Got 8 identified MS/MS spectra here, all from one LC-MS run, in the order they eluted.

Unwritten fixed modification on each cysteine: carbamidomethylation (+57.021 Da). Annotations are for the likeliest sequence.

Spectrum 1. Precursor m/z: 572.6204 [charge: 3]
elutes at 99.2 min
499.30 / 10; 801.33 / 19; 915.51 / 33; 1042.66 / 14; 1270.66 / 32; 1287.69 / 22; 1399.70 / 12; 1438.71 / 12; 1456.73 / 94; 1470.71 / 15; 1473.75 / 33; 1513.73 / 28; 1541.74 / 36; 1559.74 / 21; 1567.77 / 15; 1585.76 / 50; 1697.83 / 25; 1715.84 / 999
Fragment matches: y5 at 499.30 | y8 +YPR at 915.51 | y11 +SRE at 1287.69 | y13 +GE at 1473.75 | b7 at 801.33 | b13 at 1470.71 | b14 +A at 1541.74 | y11-NH3 at 1270.66 | y12-NH3 at 1399.70 | y13-NH3 at 1456.73 | y14-NH3 at 1585.76 | a14 at 1513.73 | precursor at 1715.84
Best match: [Acetyl]-AEGESREYPRGPVAR
Confidence in the match: 90%
Runners-up: none
Elemental formula: C72H114N24O25

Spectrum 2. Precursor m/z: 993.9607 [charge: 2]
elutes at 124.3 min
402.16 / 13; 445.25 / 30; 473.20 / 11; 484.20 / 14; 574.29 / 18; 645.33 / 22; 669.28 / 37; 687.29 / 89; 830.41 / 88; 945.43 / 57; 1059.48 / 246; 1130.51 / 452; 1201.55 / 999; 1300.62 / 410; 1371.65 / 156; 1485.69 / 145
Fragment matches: y4 at 445.25 | y5 +E at 574.29 | y6 +A at 645.33 | y8 +NA at 830.41 | y9 +D at 945.43 | y10 +N at 1059.48 | y11 +A at 1130.51 | y12 +A at 1201.55 | y13 +V at 1300.62 | y14 +A at 1371.65 | y15 +N at 1485.69 | b7 at 687.29 | b5-H2O at 484.20 | b7-H2O at 669.28 | ASEN internal at 402.16
Best match: DVASENAVAANDNAAEAAQR
Confidence in the match: 99%
Runners-up: none
Elemental formula: C78H127N27O34

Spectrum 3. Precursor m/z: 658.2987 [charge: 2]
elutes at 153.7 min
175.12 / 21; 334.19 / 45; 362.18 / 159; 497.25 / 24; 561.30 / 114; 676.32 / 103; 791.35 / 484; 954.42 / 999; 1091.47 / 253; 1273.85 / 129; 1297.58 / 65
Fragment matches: y1 +R at 175.12 | y5 at 561.30 | y6 +D at 676.32 | y7 +D at 791.35 | y8 +Y at 954.42 | y9 +H at 1091.47 | b3 +[Gln->pyro-Glu]-QIH at 362.18 | a3 at 334.19
Best match: [Gln->pyro-Glu]-QIHYDDSAIDR
Confidence in the match: 99%
Runners-up: none
Elemental formula: C56H82N16O21

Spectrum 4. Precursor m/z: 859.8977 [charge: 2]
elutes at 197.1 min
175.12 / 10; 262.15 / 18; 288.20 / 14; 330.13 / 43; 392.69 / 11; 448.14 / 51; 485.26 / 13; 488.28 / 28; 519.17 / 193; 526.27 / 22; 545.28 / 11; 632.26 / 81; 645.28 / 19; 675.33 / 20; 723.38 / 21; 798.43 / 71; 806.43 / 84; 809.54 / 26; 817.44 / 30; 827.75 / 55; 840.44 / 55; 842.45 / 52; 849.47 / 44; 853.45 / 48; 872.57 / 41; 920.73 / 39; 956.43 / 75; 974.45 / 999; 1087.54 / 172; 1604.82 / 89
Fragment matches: y1 +R at 175.12 | y2 +S at 262.15 | y10 at 974.45 | y11 +L at 1087.54 | b3 +[Acetyl]-M[Oxidation]EE at 448.14 | b4 +A at 519.17 | b5 +L at 632.26 | y10-H2O at 956.43 | EEA internal at 330.13
Best match: [Acetyl]-M[Oxidation]EEALLPSGSTPADSR
Confidence in the match: 90%
Runners-up: none
Elemental formula: C70H115N19O29S

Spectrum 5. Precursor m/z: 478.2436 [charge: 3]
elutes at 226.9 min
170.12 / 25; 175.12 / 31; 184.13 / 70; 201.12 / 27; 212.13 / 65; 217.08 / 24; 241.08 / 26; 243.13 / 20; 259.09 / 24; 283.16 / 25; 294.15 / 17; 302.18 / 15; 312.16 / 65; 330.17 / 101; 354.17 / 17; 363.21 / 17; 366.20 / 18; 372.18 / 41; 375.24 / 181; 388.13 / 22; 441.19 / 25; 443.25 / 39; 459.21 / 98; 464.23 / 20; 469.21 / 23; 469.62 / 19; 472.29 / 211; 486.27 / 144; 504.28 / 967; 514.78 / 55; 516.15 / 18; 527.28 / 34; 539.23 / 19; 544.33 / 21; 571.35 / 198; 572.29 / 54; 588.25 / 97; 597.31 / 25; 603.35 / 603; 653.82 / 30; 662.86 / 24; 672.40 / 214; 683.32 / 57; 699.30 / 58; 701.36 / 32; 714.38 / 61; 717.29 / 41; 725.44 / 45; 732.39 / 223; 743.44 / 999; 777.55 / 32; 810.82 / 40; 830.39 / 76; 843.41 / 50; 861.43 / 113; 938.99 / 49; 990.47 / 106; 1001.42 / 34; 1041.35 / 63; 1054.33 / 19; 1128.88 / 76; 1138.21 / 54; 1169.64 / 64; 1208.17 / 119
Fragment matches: y1 +R at 175.12 | y3 +SL at 375.24 | y4 +E at 504.28 | y5 +V at 603.35 | y5++ at 302.18 | y6 +E at 732.39 | y7 +E at 861.43 | y8 +E at 990.47 | b2 +IS at 201.12 | b3 +E at 330.17 | b4 +L at 443.25 | b5 +E at 572.29 | y4-H2O at 486.27 | y6-H2O at 714.38 | b3-H2O at 312.16 | b6-H2O at 683.32 | SE internal at 217.08 | EE-H2O internal at 241.08 | EL internal at 243.13 | EE internal at 259.09 | ELE-H2O internal at 354.17 | ELE internal at 372.18 | EEE internal at 388.13 | SELE internal at 459.21
Best match: ISELEEEVESLR
Confidence in the match: 99%
Runners-up: none
Elemental formula: C60H101N15O25

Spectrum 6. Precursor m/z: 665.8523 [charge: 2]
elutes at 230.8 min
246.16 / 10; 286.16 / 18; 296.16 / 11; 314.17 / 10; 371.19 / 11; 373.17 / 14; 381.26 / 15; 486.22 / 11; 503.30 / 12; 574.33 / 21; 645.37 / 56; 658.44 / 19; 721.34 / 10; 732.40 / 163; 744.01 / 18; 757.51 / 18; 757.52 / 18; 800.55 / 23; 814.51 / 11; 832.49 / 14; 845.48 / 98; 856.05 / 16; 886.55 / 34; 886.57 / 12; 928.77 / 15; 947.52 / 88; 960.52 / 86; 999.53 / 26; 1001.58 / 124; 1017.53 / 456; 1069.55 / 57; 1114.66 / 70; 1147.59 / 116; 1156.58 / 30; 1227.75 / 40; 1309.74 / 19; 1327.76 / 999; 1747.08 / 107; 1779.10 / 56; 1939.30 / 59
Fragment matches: y4 at 503.30 | y5 +A at 574.33 | y6 +A at 645.37 | y7 +S at 732.40 | y8 +I at 845.48 | y9 +D at 960.52 | y10 +G at 1017.53 | b3 +[Acetyl]-ASI at 314.17 | b4 +G at 371.19 | b5 +D at 486.22 | b11 at 1069.55 | b12 +S at 1156.58 | y10-H2O at 999.53 | b3-H2O at 296.16 | SIGD internal at 373.17
Best match: [Acetyl]-ASIGDISAAQLSR
Confidence in the match: 99%
Runners-up: none
Elemental formula: C55H95N17O21

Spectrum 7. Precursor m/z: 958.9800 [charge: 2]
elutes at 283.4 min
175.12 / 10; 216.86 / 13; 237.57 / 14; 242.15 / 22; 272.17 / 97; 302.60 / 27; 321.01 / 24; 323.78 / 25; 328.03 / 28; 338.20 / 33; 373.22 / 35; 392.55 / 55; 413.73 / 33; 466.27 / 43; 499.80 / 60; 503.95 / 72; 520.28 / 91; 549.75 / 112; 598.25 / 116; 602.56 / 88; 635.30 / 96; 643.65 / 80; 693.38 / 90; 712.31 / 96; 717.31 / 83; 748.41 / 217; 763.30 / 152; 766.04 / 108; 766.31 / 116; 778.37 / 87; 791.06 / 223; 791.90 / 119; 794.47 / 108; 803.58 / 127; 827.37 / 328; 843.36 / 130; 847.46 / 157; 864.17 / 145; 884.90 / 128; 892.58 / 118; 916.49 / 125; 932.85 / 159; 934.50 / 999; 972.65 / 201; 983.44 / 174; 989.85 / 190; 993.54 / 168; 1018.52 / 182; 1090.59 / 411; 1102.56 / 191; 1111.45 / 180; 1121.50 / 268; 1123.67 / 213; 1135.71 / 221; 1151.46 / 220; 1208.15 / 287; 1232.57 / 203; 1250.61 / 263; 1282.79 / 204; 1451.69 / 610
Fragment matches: y1 +R at 175.12 | y2 +P at 272.17 | y3 +T at 373.22 | y4 +F at 520.28 | y6 +LD at 748.41 | y7 +V at 847.46 | y8 +S at 934.50 | y10 +GV at 1090.59 | y11 +C at 1250.61 | y13 +SN at 1451.69 | b3 +[Gln->pyro-Glu]-QLL at 338.20 | b4 +Q at 466.27 | b7 +SNC at 827.37 | y8-H2O at 916.49
Best match: [Gln->pyro-Glu]-QLLQSNCGVSVLDFTPR
Confidence in the match: 99%
Runners-up: none
Elemental formula: C83H133N23O27S

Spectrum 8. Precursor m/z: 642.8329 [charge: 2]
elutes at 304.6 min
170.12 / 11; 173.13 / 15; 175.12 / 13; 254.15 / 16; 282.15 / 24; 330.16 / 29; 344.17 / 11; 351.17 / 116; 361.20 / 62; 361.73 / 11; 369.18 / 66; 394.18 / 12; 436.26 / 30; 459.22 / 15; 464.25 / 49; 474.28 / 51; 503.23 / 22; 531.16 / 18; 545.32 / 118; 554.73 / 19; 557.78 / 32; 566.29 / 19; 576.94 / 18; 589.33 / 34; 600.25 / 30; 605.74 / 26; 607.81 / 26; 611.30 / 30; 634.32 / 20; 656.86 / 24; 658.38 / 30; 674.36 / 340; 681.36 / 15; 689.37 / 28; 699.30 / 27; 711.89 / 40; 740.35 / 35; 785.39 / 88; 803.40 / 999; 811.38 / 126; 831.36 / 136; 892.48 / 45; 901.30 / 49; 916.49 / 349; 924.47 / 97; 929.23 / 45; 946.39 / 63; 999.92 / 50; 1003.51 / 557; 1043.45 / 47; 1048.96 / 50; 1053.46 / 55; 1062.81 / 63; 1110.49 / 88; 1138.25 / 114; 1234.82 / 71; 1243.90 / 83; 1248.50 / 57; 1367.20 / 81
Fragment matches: y1 +R at 175.12 | y2 +W at 361.20 | y3 +L at 474.28 | y4 +A at 545.32 | y5 +E at 674.36 | y6 +E at 803.40 | y7 +L at 916.49 | y8 +S at 1003.51 | b3 +[Gln->pyro-Glu]-QAV at 282.15 | b4 +S at 369.18 | b6 +LE at 611.30 | b7 +E at 740.35 | b8 +A at 811.38 | b9 +L at 924.47 | y2-NH3 at 344.17 | y6-H2O at 785.39 | b4-H2O at 351.17 | b5-H2O at 464.25 | a3 at 254.15 | precursor-NH3++ at 634.32
Best match: [Gln->pyro-Glu]-QAVSLEEALWR
Confidence in the match: 99%
Runners-up: none
Elemental formula: C58H89N15O18

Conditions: This one is from Physcomitrium patens. The digestion used trypsin. Acquisition was done on LTQ Orbitrap Velos.